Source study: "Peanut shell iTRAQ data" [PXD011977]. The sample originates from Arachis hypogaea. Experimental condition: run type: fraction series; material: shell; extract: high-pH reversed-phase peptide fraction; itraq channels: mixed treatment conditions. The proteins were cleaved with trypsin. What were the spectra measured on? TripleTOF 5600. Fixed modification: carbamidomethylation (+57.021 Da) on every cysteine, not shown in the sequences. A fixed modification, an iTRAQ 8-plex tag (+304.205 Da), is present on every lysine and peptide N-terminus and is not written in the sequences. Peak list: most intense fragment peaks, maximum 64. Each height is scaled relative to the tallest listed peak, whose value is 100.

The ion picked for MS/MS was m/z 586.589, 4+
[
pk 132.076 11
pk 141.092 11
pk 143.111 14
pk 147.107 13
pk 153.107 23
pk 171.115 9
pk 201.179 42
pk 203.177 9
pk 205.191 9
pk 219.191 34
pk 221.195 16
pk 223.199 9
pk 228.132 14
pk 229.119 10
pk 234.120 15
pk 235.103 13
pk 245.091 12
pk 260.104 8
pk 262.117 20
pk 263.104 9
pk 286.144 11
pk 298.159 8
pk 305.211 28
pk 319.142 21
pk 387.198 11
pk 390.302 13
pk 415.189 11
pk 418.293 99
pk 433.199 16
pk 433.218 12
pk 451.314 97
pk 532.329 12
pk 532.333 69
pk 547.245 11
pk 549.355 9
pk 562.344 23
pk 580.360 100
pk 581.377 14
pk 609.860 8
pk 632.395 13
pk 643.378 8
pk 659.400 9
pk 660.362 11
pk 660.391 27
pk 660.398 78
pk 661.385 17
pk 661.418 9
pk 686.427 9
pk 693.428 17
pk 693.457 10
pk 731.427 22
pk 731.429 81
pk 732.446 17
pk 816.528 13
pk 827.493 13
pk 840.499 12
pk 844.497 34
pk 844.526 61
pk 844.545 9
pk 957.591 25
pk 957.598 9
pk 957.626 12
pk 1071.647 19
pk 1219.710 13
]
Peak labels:
- 228.132: internal-IN
- 229.119: internal-LD
- 262.117: internal-NF
- 305.211: intact tag
- 390.302: a1
- 418.293: b1
- 451.314: y1
- 532.333: b2
- 562.344: y2-H2O
- 580.360: y2
- 632.395: a3
- 643.378: b3-NH3
- 660.398: b3
- 693.457: y3
- 731.429: b4
- 827.493: b5-NH3
- 840.499: y4
- 844.526: b5
- 957.598: b6
- 1071.647: b7
Peptide: LNQALINFGLDFLEK 99%
Modifications: only the fixed ones
Residues whose order the peaks leave open: F8-D11